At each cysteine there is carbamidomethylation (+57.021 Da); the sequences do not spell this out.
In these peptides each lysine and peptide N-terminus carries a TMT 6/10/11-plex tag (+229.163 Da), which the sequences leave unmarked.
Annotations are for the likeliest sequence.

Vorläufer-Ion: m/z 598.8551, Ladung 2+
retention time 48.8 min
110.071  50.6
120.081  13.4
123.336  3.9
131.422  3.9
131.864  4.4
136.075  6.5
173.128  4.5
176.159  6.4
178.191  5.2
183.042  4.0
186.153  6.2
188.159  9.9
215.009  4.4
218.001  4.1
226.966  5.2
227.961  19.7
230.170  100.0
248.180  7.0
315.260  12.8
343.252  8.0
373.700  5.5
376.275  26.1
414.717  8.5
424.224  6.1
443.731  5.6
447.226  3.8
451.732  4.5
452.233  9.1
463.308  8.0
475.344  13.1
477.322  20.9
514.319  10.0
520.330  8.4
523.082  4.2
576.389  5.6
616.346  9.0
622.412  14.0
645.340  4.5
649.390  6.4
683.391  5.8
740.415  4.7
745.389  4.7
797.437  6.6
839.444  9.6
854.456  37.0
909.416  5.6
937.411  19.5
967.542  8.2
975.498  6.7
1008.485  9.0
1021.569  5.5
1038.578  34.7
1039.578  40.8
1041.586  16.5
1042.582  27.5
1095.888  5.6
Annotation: y1 +K at 376.275, y2 +S at 463.308, y3 +G at 520.330, y4 +Y at 683.391, y5 +G at 740.415, y6 +G at 797.437, y7 +G at 854.456, b1 +L at 343.252, b4 +GGG at 514.319, a1 at 315.260, imm. Y at 136.075, whole tag at 230.170
Possible peptides:
1. LGGGYGSK - 99%
Molecular formula: C48[13C]8H91N11[15N]2O15; Monoisotopic mass: 1195.6967 Da; Precursor error: -0.9 ppm; Explained intensity: 33%; Cleavages seen: 7 of 7; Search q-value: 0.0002; Precursor neutral mass: 1195.696 Da

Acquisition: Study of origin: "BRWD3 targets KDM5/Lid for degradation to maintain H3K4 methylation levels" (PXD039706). Organism: Drosophila melanogaster. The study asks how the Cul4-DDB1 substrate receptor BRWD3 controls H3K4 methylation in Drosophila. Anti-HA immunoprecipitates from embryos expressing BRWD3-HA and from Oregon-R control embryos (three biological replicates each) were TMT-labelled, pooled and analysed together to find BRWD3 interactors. Conditions of this sample: material: embryos; time: 18-24 h after egg laying; extract: anti-HA immunoprecipitation; mixed conditions: BRWD3-HA IP and Oregon-R control IP, 3 replicates each. The digestion used trypsin. The instrument in this experiment was Orbitrap Fusion; ions were fragmented by HCD.